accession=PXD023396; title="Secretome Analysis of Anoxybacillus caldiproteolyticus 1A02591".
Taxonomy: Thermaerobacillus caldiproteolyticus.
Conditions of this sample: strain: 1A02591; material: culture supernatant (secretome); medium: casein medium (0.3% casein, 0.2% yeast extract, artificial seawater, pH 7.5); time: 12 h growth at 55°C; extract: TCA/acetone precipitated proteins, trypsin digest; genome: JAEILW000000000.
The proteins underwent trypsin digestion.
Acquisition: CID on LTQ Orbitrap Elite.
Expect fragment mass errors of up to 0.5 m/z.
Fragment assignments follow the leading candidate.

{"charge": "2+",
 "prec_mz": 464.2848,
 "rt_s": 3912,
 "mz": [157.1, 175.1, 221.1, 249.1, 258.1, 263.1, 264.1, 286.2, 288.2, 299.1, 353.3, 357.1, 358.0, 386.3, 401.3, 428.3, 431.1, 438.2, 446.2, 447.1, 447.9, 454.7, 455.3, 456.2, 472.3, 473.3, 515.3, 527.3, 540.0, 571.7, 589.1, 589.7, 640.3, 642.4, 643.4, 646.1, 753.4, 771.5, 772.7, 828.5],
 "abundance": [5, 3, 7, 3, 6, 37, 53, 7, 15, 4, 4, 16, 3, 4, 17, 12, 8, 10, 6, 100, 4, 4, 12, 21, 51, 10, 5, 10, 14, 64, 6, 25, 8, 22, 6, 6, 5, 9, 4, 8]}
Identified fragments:
472.3	y4
642.4	y6
456.2	b5
401.3	y3
357.1	b4
288.2	y2
428.3	a5
473.3	y4 M+1
438.2	b5-18
527.3	b6
771.5	y7
640.3	b7
828.5	y8
286.2	b3
258.1	a3
643.4	y6 M+1
386.3	y7^2
772.7	y7 M+1
175.1	y1
358.0	b4 M+1
Likeliest peptide: VGEAVAILR
Assignment confidence: almost certain, 99%
Mods: none
Formula: C41H74N12O12
Precursor mass error: +0.1 ppm
Bond coverage: 8 of 8
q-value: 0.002
Source protein: Large ribosomal subunit protein uL22 (rplV, A0A7W0C041)
Taxon: Thermaerobacillus caldiproteolyticus